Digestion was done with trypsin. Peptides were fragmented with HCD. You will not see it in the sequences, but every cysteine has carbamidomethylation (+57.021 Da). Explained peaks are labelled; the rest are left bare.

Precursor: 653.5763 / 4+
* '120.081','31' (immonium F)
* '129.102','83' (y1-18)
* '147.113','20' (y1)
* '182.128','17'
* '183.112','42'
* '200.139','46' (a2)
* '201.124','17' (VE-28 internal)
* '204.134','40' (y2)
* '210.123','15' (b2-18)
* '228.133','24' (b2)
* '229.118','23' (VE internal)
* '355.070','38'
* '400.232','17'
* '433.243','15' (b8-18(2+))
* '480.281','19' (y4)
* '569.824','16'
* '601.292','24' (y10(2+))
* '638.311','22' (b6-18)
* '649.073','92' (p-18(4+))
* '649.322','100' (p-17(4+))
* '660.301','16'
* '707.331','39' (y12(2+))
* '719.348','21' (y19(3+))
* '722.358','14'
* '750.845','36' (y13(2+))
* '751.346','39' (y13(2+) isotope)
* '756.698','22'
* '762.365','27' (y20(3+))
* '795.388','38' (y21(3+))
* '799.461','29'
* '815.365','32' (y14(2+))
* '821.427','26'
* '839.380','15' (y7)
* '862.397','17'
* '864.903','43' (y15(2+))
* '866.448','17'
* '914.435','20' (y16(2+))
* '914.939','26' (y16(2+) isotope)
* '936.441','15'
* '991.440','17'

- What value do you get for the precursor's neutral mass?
  Applying (m/z − 1.00728) × 4 yields 2610.276 Da.

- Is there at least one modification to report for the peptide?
  No modifications to list.

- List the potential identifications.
  QVVEAEKVVESPDFSKDEDYLGK (firm, 99%)

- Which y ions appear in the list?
  y1, y2, y4, y7, y10, y12, y13, y14, y15, y16, y19, y20 and y21.

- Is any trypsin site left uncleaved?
  The chain stayed uncut after K7 and K16, which makes 2.

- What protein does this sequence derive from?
  SEC23-interacting protein (SEC23IP, Q9Y6Y8), residues 916 to 938.